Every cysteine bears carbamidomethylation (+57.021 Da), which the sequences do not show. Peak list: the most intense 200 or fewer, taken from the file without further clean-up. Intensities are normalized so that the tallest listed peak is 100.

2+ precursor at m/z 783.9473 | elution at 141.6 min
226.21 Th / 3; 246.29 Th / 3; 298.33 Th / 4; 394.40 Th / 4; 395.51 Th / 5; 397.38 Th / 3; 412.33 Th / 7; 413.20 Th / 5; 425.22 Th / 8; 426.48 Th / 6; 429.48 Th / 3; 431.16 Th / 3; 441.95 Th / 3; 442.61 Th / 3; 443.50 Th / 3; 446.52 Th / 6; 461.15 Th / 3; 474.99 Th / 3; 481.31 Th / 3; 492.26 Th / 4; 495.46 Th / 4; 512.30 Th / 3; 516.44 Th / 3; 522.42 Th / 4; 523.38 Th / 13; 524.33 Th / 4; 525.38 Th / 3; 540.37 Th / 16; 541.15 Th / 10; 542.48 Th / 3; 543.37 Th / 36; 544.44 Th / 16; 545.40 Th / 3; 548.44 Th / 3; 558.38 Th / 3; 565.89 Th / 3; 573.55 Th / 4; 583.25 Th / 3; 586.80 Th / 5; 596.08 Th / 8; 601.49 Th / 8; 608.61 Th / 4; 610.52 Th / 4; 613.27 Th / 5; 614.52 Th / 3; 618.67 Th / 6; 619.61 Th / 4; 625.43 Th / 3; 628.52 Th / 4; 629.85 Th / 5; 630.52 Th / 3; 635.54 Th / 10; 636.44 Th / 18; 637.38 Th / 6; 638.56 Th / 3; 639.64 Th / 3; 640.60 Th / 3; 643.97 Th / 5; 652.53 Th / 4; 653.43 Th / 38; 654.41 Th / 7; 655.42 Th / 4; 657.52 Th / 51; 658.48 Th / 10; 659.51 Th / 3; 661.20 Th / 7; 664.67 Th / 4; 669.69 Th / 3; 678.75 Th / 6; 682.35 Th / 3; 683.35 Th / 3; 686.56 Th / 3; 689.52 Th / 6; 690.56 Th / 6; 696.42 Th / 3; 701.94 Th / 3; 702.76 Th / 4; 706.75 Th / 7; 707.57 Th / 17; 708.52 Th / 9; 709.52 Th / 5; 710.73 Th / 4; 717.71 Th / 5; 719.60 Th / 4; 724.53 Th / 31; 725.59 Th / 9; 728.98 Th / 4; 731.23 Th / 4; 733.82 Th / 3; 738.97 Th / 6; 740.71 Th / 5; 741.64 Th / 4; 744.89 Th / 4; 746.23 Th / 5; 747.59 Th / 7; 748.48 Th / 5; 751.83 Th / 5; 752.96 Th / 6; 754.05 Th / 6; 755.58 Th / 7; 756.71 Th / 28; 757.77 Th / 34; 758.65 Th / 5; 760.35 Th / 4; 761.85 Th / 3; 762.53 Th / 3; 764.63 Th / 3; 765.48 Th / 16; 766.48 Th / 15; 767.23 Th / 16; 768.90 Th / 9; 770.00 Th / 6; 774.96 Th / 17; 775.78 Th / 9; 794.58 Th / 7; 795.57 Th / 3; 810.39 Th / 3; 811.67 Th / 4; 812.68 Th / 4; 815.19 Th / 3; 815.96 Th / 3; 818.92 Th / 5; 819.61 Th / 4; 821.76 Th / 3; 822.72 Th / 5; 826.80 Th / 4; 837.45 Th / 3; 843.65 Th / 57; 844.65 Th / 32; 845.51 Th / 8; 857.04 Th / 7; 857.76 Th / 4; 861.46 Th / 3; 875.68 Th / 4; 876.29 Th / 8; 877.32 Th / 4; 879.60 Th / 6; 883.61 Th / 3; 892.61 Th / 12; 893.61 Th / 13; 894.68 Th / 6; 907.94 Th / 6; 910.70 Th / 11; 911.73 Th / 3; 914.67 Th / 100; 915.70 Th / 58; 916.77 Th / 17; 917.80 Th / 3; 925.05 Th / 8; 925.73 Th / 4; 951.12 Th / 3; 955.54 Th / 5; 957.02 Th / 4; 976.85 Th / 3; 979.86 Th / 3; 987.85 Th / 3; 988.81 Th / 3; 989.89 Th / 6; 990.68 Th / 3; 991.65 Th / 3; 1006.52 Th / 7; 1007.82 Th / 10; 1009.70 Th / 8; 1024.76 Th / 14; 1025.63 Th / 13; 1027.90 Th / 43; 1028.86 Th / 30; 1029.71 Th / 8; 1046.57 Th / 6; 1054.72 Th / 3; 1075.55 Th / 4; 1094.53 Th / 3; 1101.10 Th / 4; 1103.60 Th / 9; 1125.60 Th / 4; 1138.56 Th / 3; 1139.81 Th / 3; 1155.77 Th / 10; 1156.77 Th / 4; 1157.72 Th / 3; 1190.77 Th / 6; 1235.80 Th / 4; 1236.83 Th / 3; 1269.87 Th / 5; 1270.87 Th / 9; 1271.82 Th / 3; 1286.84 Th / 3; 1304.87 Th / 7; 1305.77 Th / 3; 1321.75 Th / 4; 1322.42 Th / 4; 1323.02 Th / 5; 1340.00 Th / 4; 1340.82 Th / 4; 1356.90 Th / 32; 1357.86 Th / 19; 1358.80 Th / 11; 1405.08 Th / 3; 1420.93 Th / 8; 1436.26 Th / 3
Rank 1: PLSNQLASVNPSLVK (confidence 0.99)
Mods: none
Theoretical neutral mass: 1565.8777 Da
Precursor error: +1.5 ppm
Cleavages seen: 12 of 14
Precursor neutral mass: 1565.880 Da
Cleavage: one end was not made by the enzyme
Order taken from the database: P1-L2, S12-L13
Fragment ions: 246.29 y2, 298.33 b3, 394.40 b4-H2O, 412.33 b4, 446.52 y4, 522.42 b5-H2O, 523.38 b5-NH3, 524.33 b5-NH3 iso1, 540.37 b5, 543.37 y5, 544.44 y5 iso1, 635.54 b6-H2O or y12^2+, 636.44 b6-NH3, 637.38 b6-NH3 iso1, 653.43 b6, 654.41 b6 iso1, 657.52 y6, 658.48 y6 iso1, 707.57 b7-NH3, 708.52 b7-NH3 iso1, 724.53 b7, 725.59 b7 iso1, 756.71 y7, 774.96 prec-H2O^2+, 794.58 b8-NH3, 795.57 b8-NH3 iso1, 843.65 y8, 844.65 y8 iso1, 892.61 b9-H2O, 893.61 b9-NH3, 894.68 b9-NH3 iso1, 910.70 b9, 911.73 b9 iso1, 914.67 y9, 915.70 y9 iso1, 1009.70 y10-H2O, 1024.76 b10, 1027.90 y10, 1028.86 y10 iso1, 1155.77 y11, 1156.77 y11 iso1, 1190.77 b12-H2O, 1269.87 y12, 1321.75 b13, 1356.90 y13, 1357.86 y13 iso1, 1420.93 b14

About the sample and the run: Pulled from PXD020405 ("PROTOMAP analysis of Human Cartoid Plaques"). Species: Homo sapiens. Sample conditions: material: carotid atherosclerotic plaque tissue; clinical group: carotid atherosclerosis; method: SDS-PAGE in-gel tryptic digest, label-free LC-MS/MS; fraction: gel band 1. Protein cleavage by trypsin. MS2 fragmentation method: CID. Fragment m/z values are accurate only to about 0.5.